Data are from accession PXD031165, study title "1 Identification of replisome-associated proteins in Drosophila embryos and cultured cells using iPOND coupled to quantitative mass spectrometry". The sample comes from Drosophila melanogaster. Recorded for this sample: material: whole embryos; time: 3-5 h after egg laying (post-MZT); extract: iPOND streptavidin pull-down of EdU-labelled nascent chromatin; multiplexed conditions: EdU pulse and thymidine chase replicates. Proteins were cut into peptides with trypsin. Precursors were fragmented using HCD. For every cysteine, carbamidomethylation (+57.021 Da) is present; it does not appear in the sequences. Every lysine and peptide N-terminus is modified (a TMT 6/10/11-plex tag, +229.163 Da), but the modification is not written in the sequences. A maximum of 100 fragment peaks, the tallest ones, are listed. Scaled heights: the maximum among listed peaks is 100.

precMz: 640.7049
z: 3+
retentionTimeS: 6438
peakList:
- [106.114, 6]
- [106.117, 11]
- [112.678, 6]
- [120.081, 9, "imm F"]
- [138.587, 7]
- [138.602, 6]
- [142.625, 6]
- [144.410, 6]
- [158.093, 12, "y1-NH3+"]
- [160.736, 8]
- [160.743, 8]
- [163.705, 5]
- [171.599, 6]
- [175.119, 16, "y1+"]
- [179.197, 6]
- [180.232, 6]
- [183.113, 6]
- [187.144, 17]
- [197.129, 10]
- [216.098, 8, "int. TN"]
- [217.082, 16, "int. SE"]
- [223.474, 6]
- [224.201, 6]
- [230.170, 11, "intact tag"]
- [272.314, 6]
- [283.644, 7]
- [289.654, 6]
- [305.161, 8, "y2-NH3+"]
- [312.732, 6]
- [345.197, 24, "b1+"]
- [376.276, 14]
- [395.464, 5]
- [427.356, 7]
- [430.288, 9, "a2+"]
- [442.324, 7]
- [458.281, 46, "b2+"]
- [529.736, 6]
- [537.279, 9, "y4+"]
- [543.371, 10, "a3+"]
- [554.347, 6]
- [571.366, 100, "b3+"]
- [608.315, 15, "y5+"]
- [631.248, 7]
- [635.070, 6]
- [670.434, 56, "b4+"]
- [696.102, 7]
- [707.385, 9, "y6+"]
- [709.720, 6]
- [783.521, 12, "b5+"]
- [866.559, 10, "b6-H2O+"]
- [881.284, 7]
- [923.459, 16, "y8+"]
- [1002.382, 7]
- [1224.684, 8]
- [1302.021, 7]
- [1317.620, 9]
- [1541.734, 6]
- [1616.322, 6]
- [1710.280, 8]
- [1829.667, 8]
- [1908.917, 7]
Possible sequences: {"DLLVLTLSEVATNFR": "high"}
Mods: only the fixed ones
Backbone bonds with an ion: 10 of 14
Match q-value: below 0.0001
From protein: Nuclear pore membrane glycoprotein 210 (Gp210, A1Z6H7)
Neutral mass: 1919.093 Da